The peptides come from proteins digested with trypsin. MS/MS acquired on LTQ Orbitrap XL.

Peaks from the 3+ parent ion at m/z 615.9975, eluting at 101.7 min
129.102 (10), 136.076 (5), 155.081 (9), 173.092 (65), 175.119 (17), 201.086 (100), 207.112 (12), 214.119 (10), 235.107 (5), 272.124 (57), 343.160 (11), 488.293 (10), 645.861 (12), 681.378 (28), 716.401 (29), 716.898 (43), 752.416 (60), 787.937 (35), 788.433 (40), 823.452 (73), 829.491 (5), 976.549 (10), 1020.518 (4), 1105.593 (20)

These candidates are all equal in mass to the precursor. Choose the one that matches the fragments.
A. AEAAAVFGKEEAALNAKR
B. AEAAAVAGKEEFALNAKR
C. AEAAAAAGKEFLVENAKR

C, AEAAAAAGKEFLVENAKR.

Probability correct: 0.99
Peak labels: 201.086 = b2+, 823.452 = y16++, 173.092 = a2+, 752.416 = y14++, 272.124 = b3+, 716.898 = y13++, 788.433 = y15++ M+1, 787.937 = y15++, 716.401 = y6+, 681.378 = y12++, 1105.593 = y9+, 175.119 = y1+, 645.861 = y11++, 343.160 = b4+, 488.293 = y4+, 214.119 = internal AAA, 976.549 = y8+, 829.491 = y7+